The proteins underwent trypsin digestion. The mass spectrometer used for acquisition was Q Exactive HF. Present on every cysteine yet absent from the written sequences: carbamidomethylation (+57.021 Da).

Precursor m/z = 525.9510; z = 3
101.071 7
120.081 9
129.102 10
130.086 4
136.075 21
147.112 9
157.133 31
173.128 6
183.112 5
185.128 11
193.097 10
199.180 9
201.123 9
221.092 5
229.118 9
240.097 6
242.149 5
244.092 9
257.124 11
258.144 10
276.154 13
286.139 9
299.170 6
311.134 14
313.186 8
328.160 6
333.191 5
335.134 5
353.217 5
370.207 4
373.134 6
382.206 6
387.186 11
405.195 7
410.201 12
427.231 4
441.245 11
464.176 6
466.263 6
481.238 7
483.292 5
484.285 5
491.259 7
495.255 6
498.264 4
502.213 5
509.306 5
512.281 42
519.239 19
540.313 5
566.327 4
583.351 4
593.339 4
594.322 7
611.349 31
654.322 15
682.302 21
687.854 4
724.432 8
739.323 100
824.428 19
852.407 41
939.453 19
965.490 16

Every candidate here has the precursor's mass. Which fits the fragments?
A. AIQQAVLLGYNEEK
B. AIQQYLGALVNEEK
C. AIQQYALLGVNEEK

Best fit: A

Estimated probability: 99%
Peak annotations: {"immonium Q": 101.071, "y1-H2O": 129.102, "y1-NH3": 130.086, "immonium Y": 136.075, "y1": 147.112, "a2": 157.133, "b2": 185.128, "internal GY-CO": 193.097, "internal GY": 221.092, "internal IQ": 242.149, "internal NE": 244.092, "internal QQ": 257.124, "y2-H2O": 258.144, "y2": 276.154, "internal QAV": 299.170, "b3": 313.186, "internal QQA": 328.160, "internal GYN": 335.134, "internal IQQ": 370.207, "internal NEE": 373.134, "y3-H2O": 387.186, "y3": 405.195, "internal QQAV": 427.231, "b4": 441.245, "internal GYNE": 464.176, "a5": 484.285, "b5-NH3": 495.255, "y4-NH3": 502.213, "b5": 512.281, "y4": 519.239, "a6": 583.351, "b6-H2O": 593.339, "b6-NH3": 594.322, "b6": 611.349, "y5": 682.302, "b7": 724.432, "y6": 739.323, "y7": 852.407, "y8": 965.490}